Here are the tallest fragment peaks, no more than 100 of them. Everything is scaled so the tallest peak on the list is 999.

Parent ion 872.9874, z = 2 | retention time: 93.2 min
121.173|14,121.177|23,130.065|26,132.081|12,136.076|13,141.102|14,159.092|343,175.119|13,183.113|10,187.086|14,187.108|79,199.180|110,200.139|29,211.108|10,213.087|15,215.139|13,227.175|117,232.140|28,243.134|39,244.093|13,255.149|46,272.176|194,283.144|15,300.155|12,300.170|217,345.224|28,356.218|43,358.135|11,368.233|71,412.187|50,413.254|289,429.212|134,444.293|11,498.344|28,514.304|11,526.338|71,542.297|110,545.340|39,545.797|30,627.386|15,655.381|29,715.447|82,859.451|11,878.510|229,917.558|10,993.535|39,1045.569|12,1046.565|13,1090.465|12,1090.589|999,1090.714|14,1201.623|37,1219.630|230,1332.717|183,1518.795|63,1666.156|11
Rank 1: IIWLEPDYGITVIGR, probability 0.99
Chemical formula: C83H129N19O22
Calculated mass: 1743.9560 Da
Backbone bonds with an ion: 12 of 14
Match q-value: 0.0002
Organism: Candidatus Thiodictyon
Precursor neutral mass: 1743.960 Da
Residues the ladder does not order: G9-I10
Ion assignments:
| m/z | ion |
|---|---|
| 175.119 | y1 |
| 232.140 | y2 |
| 345.224 | y3 |
| 444.293 | y4 |
| 545.340 | y5 |
| 715.447 | y7 |
| 878.510 | y8 |
| 993.535 | y9 |
| 1090.589 | y10 |
| 545.797 | y10 2+ |
| 1219.630 | y11 |
| 1332.717 | y12 |
| 1518.795 | y13 |
| 227.175 | b2 |
| 413.254 | b3 |
| 526.338 | b4 |
| 655.381 | b5 |
| 1201.623 | y11-H2O |
| 199.180 | a2 |
| 498.344 | a4 |
| 627.386 | a5 |
| 213.087 | internal-PD |
| 215.139 | internal-IT |
| 243.134 | internal-LE |
| 272.176 | internal-IW-CO |
| 300.170 | internal-IW |
| 429.212 | internal-WLE |
| 542.297 | internal-IWLE |
| 136.076 | Imm-Y |
| 159.092 | Imm-W |

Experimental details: In terms of species, the sample is from Candidatus Thiodictyon syntrophicum str. Cad16. Sample details: strain: Cad16T; genome: GCA_002813775.1; material: cells from in situ dialysis bag culture; medium: autotrophic Pfennig's medium II; setting: Lake Cadagno chemocline, in situ. Peptides were generated by digestion with trypsin. Precursors were fragmented using HCD; instrument: Q Exactive.